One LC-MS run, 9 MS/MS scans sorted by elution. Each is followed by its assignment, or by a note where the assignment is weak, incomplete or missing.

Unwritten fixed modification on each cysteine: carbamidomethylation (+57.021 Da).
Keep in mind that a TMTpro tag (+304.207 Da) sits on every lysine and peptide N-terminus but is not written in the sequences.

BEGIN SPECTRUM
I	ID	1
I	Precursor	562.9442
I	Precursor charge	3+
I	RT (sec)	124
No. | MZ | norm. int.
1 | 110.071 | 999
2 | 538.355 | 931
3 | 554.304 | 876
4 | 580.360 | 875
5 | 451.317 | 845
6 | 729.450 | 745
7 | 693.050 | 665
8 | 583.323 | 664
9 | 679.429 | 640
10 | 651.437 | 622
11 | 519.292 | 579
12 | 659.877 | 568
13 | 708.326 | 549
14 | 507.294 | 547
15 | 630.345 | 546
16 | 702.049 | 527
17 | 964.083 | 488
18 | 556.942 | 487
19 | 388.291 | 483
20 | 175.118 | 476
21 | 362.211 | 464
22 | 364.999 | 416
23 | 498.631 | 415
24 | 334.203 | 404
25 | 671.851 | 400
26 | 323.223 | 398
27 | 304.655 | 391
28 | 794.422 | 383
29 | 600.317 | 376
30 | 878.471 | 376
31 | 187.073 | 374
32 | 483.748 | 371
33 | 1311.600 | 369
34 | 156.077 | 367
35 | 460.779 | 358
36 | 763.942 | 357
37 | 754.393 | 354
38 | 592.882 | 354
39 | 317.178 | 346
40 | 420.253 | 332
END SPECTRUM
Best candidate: FRDQDLASCDR
Confidence: 0.40
Other possibilities: anything else 0.60
Labelled peaks: {"y1": 175.118, "b3(2+)": 362.211, "b5(2+)": 483.748, "precursor-H2O(3+)": 556.942}

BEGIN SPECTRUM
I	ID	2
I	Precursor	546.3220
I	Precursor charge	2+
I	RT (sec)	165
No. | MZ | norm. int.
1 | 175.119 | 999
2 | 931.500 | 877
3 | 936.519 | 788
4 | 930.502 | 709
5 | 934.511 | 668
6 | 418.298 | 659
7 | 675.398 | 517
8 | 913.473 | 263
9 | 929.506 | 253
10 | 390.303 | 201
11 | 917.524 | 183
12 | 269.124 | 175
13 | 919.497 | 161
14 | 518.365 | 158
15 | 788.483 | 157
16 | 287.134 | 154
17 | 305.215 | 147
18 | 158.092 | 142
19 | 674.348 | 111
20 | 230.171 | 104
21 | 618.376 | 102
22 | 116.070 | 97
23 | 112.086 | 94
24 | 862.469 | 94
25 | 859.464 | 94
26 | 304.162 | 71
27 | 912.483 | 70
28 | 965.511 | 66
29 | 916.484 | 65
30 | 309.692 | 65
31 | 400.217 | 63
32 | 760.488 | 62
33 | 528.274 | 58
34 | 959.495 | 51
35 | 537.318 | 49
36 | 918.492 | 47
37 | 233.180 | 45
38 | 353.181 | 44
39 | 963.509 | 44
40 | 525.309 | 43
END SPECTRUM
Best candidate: IEAGIER
Confidence: 0.75
Other possibilities: anything else 0.25
Labelled peaks: {"imm R-NH3": 112.086, "y1-NH3": 158.092, "y1": 175.119, "y2-NH3": 287.134, "y2": 304.162, "whole tag": 305.215, "a1": 390.303, "y3-NH3": 400.217, "b1": 418.298, "y5-NH3": 528.274, "precursor-H2O(2+)": 537.318, "b3": 618.376, "y6": 674.348, "b4": 675.398, "a5": 760.488, "b5": 788.483, "b6": 917.524}

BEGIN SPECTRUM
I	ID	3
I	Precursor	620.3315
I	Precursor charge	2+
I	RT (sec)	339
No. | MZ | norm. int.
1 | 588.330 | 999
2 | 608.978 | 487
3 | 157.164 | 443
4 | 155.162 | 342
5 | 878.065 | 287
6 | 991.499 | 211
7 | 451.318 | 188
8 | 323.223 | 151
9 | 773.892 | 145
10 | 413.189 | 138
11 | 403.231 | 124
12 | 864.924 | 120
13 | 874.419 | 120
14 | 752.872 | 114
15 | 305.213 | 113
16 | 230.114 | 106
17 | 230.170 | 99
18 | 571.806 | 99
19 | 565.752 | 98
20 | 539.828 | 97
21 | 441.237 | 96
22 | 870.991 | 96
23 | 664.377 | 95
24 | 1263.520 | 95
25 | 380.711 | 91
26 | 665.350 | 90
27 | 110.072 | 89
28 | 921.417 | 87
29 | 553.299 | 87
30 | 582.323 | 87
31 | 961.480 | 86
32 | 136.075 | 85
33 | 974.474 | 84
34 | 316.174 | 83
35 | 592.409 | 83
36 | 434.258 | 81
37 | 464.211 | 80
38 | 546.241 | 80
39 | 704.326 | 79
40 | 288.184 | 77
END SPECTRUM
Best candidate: no reliable match

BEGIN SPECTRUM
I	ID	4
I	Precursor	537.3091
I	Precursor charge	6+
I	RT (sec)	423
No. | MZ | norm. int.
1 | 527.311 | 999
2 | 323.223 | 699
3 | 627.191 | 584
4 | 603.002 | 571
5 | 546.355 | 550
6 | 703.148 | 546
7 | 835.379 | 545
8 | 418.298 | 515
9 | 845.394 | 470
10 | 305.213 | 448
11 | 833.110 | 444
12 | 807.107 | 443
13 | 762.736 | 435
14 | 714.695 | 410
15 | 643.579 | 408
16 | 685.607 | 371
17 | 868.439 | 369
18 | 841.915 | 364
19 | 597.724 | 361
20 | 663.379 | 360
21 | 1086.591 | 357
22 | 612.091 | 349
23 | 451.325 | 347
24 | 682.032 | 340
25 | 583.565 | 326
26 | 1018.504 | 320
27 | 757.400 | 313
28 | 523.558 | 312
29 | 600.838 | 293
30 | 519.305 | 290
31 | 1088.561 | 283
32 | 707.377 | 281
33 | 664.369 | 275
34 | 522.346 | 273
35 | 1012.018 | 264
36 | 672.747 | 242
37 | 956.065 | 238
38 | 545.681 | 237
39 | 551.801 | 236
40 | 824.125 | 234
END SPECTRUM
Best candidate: not identified

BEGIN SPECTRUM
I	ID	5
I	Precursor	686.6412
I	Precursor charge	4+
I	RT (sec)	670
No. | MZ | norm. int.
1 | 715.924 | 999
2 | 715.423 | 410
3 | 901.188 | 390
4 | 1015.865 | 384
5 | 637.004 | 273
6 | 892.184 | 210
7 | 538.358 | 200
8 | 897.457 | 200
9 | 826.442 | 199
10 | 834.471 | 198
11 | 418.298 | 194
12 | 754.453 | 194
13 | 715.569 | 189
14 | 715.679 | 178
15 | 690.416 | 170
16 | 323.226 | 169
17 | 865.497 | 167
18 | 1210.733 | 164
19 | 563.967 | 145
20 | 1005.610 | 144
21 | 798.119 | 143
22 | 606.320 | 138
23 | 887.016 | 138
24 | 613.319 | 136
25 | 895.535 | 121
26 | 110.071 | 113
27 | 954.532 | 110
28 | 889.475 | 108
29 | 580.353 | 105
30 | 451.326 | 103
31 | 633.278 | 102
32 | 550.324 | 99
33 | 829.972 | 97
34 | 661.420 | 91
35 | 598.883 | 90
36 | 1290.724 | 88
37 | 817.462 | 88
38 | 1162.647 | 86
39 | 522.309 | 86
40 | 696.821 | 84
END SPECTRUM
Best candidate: no confident match

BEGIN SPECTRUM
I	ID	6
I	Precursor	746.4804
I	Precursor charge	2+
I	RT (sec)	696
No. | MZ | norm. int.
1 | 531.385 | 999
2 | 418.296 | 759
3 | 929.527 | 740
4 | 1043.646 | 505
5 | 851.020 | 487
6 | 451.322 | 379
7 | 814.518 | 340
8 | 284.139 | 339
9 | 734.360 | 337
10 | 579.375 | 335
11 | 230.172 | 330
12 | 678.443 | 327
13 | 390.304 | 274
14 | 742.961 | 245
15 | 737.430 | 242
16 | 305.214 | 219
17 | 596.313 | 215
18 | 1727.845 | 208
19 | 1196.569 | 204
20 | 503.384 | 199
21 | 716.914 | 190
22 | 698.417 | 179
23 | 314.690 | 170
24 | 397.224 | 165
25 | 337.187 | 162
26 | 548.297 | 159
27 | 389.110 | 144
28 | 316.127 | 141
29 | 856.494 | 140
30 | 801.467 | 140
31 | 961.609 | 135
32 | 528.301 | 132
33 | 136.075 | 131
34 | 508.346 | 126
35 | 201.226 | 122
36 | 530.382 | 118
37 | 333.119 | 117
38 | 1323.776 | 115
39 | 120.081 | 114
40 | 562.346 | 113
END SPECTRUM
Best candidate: LIPWVQK
Confidence: 0.60
Other possibilities: anything else 0.40
Labelled peaks: {"whole tag": 305.214, "a1": 390.304, "int(IPW)": 397.224, "b1": 418.296, "y1": 451.322, "a2": 503.384, "b2": 531.385, "y2-NH3": 562.346, "y2": 579.375, "y3": 678.443, "b4": 814.518}

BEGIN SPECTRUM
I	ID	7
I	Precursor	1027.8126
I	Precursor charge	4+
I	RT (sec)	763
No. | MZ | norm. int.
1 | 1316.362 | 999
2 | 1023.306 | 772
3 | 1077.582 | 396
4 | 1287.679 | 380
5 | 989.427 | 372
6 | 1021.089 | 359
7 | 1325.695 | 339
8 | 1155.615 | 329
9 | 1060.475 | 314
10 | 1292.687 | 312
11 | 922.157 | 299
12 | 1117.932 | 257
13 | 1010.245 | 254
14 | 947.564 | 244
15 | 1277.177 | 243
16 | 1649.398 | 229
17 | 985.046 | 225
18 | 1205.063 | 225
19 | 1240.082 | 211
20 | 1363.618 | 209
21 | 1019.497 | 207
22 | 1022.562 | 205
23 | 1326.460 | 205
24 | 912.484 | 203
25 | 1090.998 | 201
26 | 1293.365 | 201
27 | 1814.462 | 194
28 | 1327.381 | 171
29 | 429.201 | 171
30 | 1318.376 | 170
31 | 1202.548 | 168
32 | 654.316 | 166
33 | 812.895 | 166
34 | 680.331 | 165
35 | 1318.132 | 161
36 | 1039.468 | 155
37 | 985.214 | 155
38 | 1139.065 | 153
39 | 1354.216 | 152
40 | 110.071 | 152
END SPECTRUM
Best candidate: unassigned

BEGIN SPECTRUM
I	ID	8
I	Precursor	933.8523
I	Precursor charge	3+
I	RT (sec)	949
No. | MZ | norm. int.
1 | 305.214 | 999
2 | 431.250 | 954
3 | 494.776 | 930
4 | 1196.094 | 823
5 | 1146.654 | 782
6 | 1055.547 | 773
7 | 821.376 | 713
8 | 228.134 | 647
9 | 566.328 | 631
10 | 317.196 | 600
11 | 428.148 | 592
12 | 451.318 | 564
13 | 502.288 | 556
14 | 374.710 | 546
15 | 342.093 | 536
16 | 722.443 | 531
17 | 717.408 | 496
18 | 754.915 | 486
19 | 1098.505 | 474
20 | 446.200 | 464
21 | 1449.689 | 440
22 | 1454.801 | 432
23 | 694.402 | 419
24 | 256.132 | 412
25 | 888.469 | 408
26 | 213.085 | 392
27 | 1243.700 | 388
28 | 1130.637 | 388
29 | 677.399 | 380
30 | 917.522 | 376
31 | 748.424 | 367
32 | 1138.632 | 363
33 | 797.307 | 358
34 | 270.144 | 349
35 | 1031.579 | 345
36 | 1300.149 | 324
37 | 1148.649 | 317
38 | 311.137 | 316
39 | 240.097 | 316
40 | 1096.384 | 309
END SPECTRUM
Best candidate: TVQDLTSVVQTLLQQM[+15.9949]QDK
Confidence: 0.60
Other possibilities: anything else 0.40
Labelled peaks: {"whole tag": 305.214, "y1": 451.318, "y3": 694.402, "b4": 748.424, "b7-H2O": 1031.579, "b8-H2O": 1130.637, "b8": 1148.649}

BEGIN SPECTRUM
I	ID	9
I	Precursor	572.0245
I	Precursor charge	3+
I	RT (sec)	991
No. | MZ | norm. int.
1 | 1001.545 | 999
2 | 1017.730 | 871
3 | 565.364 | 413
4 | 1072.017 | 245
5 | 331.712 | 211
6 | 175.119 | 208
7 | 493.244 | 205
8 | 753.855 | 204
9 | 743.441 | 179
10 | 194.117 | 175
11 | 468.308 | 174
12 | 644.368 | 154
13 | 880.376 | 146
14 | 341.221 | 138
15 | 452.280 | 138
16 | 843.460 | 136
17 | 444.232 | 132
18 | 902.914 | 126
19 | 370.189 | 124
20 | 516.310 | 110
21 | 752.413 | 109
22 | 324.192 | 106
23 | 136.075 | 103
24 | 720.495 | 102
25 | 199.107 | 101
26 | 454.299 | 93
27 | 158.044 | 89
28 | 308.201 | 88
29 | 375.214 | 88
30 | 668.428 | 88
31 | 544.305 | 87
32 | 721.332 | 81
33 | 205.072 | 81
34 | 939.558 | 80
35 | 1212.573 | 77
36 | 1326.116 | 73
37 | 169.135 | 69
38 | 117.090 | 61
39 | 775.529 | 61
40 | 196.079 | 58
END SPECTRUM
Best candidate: FLPLPVVQLLDR
Confidence: 0.99
Elemental formula: C76[13C]7H137N17[15N]2O19
Error: +0.2 ppm
Bonds covered: 7 of 11
Organism: Homo sapiens
Labelled peaks: {"y1": 175.119, "b1": 452.280, "y4": 516.310, "b2": 565.364, "y5": 644.368, "y6": 743.441, "y8": 939.558}

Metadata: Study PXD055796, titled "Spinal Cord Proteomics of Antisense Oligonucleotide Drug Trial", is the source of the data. Source species: Homo sapiens. Conditions of this sample: run type: fraction series; material: spinal cord tissue; extract: high-pH reversed-phase peptide fraction; fraction: 54. Protein cleavage by trypsin. Recorded with HCD fragmentation (instrument: Orbitrap Astral).